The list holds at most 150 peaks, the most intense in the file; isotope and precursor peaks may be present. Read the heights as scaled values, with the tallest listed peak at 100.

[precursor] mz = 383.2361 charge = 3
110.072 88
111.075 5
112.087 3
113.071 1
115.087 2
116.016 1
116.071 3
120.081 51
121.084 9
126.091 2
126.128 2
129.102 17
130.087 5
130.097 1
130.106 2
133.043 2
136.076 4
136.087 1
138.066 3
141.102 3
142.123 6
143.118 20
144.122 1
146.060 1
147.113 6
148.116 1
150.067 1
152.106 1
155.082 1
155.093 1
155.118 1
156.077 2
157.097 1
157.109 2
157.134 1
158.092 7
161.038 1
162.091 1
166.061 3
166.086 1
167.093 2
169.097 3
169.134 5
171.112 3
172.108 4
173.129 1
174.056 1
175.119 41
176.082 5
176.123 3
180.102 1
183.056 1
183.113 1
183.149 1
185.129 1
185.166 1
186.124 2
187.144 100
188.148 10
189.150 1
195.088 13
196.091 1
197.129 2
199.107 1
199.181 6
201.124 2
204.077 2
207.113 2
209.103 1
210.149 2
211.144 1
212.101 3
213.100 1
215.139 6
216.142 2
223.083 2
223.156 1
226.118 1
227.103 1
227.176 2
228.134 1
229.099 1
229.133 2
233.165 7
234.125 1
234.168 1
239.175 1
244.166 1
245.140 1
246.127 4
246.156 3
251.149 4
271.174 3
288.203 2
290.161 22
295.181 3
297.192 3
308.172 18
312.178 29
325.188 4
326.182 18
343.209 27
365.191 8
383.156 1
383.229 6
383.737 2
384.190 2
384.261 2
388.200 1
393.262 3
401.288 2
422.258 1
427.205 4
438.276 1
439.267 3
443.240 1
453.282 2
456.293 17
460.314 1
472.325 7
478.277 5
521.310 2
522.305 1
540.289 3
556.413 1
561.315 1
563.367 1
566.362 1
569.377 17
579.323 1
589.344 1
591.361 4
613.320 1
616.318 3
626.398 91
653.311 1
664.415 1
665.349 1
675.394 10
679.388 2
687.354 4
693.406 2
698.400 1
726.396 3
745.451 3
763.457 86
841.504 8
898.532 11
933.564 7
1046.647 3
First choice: TLGIHGLLPAR
Estimated confidence: 0.99
Mods: none | Formula: C52H90N16O13 | Calculated monoisotopic mass: 1146.6873 Da | Precursor error: -0.7 ppm | Explained intensity: 64%
Annotated peaks: 175.119 y1, 246.156 y2, 343.209 y3, 172.108 y3++, 456.293 y4, 569.377 y5, 626.398 y6, 763.457 y7, 933.564 y9, 1046.647 y10, 215.139 b2, 522.305 b5, 579.323 b6, 157.109 y1-H2O, 158.092 y1-NH3, 326.182 y3-NH3, 439.267 y4-NH3, 197.129 b2-H2O, 561.315 b6-H2O, 187.144 a2, 244.166 a3, 141.102 int(PA-CO), 143.118 int(LG-CO), 167.093 int(HG-CO), 169.097 int(PA), 171.112 int(LG), 183.149 int(LP-CO), 195.088 int(HG), 199.181 int(LL-CO), 211.144 int(LP), 223.156 int(IH-CO), 227.176 int(LL), 251.149 int(IH), 308.172 int(GIH), 365.191 int(GIHG), 110.072 imm H, 112.087 imm R-NH3, 111.075 imm H iso1, 144.122 int(LG-CO) iso1, 176.123 y1 iso1, 188.148 a2 iso1, 189.150 a2 iso2, 196.091 int(HG) iso1, 216.142 b2 iso1

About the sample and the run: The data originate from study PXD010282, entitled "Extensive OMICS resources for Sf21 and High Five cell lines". Species listed for the study: Spodoptera frugiperda and Trichoplusia ni. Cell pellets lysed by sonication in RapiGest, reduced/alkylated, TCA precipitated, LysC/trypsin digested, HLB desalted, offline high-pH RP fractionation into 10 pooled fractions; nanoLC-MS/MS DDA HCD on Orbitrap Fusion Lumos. Experimental condition: strain: Sf21; material: cells; extract: tryptic peptides, high pH reversed-phase prefractionated; method: MaxQuant Andromeda peak list, HCD FTMS. The protein sample was treated with trypsin for digestion. Multiply charged fragments may be listed at their singly charged m/z, since the data were charge-deconvoluted.